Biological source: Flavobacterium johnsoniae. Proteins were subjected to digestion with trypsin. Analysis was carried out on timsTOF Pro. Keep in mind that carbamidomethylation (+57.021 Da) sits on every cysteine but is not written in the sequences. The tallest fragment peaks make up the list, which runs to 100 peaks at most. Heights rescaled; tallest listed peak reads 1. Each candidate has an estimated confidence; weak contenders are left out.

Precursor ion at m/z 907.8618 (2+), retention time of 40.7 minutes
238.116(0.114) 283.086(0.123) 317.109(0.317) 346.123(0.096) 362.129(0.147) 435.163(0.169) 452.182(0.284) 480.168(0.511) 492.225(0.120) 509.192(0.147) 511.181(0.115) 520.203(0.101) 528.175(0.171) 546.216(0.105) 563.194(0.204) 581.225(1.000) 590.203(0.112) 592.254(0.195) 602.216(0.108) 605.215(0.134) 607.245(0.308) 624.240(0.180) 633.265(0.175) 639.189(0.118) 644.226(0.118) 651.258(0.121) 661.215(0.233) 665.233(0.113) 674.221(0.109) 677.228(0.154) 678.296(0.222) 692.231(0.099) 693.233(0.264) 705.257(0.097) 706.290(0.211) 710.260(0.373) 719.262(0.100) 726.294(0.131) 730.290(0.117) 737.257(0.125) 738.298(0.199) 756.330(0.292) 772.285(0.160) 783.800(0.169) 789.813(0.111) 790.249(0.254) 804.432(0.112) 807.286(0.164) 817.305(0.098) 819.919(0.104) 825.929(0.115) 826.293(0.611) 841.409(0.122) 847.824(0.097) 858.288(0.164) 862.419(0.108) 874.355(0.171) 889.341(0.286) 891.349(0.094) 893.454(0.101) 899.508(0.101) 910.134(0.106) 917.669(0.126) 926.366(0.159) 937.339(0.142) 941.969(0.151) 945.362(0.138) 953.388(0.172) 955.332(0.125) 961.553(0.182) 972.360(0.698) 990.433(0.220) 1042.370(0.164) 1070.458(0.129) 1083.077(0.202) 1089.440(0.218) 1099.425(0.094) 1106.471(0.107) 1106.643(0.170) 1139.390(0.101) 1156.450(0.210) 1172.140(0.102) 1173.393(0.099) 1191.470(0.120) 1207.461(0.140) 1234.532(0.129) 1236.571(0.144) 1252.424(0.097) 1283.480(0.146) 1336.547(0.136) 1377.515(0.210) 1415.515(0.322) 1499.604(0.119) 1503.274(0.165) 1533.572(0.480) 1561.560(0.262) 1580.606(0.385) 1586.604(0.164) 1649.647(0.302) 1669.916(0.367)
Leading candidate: SNDYTEDFSNQNYAF
How sure: near certain, 99%
PTMs: none
Calculated monoisotopic mass: 1813.7067 Da
Precursor mass error: +1.3 ppm
Explained intensity: 28%
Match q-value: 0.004
Observed mass: 1813.709 Da
Interpreted peaks:
b3: 317.109
int(TED): 346.123
b4: 480.168
b5: 581.225
b6-NH3: 693.233
b6: 710.260
y6: 756.330
b7-H2O: 807.286
b8-NH3: 955.332
b8: 972.360
y8: 990.433
b9-NH3: 1042.370
b11-H2O: 1283.480
b12: 1415.515
b13-NH3: 1561.560
b14: 1649.647